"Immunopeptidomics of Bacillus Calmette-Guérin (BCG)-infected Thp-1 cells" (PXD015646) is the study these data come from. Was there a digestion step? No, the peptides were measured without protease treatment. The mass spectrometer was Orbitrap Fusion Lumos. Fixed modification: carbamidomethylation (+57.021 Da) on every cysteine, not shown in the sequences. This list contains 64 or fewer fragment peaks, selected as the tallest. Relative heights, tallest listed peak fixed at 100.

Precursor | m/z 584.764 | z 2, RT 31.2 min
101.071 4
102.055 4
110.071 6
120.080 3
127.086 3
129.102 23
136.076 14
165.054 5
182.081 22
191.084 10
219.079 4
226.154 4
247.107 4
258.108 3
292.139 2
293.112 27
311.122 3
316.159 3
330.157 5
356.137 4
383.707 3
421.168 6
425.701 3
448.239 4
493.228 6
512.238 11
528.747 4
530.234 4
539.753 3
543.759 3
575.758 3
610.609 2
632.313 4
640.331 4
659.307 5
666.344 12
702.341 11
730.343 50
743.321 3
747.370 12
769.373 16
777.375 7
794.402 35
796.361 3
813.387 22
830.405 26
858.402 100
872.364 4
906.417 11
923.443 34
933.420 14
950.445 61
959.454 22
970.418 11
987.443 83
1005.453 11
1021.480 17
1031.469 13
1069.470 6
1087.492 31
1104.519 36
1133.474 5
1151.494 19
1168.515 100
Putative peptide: M[Oxidation]AHRFAQEY (0.99)
Formula: C51H73N15O15S
Theoretical neutral mass: 1167.5131 Da
Explained intensity: 73%
Assignments:
101.071 4 Imm-Q
102.055 4 Imm-E
110.071 6 Imm-H
120.080 3 Imm-F
127.086 3 ?
129.102 23 ?
136.076 14 Imm-Y
165.054 5 ?
182.081 22 y1
191.084 10 a2
219.079 4 b2
226.154 4 ?
247.107 4 ?
258.108 3 internal QE
292.139 2 b3-CH4SO
293.112 27 y2-H2O
311.122 3 y2
316.159 3 ?
330.157 5 b5++
356.137 4 b3
383.707 3 ?
421.168 6 y3-H2O
425.701 3 ?
448.239 4 b4-CH4SO
493.228 6 ?
512.238 11 b4
528.747 4 ?
530.234 4 ?
539.753 3 ?
543.759 3 ?
575.758 3 precursor-H2O++
610.609 2 ?
632.313 4 ?
640.331 4 ?
659.307 5 b5
666.344 12 b6-CH4SO
702.341 11 ?
730.343 50 b6
743.321 3 ?
747.370 12 ?
769.373 16 ?
777.375 7 ?
794.402 35 b7-CH4SO
796.361 3 y6-NH3
813.387 22 y6
830.405 26 a7
858.402 100 b7
872.364 4 ?
906.417 11 ?
923.443 34 b8-CH4SO
933.420 14 y7-NH3
950.445 61 y7
959.454 22 a8
970.418 11 b8-NH3
987.443 83 b8
1005.453 11 ?
1021.480 17 y8
1031.469 13 ?
1069.470 6 ?
1087.492 31 ?
1104.519 36 ?
1133.474 5 ?
1151.494 19 ?
1168.515 100 precursor